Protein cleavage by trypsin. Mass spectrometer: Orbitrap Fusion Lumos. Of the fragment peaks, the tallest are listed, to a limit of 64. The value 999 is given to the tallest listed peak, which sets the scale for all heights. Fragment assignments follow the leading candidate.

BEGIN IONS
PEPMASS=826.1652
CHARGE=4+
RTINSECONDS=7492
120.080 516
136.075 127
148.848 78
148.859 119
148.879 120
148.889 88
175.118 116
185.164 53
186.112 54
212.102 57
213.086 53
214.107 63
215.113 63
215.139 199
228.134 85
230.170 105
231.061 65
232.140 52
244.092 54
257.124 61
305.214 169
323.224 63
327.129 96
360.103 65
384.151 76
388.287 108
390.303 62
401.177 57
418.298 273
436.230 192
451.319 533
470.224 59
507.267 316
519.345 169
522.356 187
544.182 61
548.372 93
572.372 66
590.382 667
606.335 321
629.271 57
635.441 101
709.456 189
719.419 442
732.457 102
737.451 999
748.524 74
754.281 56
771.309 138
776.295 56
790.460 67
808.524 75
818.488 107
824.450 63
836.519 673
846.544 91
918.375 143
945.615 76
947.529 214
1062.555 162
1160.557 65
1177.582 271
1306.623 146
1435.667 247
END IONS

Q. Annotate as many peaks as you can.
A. y1 at 175.118, y2 at 232.140, y4 at 436.230, y5 at 507.267, y6 at 606.335, y7 at 719.419, y8 at 818.488, y9 at 947.529, y10 at 1062.555, y11 at 1177.582, y12 at 1306.623, y13 at 1435.667, b1 at 418.298, b2 at 519.345, b3 at 590.382, b4 at 737.451, b5 at 836.519, y2-NH3 at 215.113, y11-NH3 at 1160.557, b3-H2O at 572.372, a1 at 390.303, a4 at 709.456, a5 at 808.524, int. PN at 212.102, int. LN at 228.134, int. N(+0.98)D at 231.061, int. PND at 327.129, int. EN(+0.98)D at 360.103, int. PNDG at 384.151, int. PNDGC(+57.02) at 544.182, imm(F) at 120.080, whole tag at 305.214

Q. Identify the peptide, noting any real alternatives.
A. (+304.21)-ITAFVPNDGC(+57.02)LNFIEEN(+0.98)DEVLVAGFGR
Conf.: 0.99
Other candidates: none

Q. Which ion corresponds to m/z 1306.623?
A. m/z 1306.623 is identified as y12, representing the last 12 residues (ENDEVLVAGFGR), charge 1+.

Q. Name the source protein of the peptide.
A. Small ribosomal subunit protein uS12 (Rps23, P62267), residues 81 to 107.

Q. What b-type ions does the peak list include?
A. b1, b2, b3, b4 and b5.

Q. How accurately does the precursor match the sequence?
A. The mass error is +0.6 ppm, as the calculated m/z is 826.1647.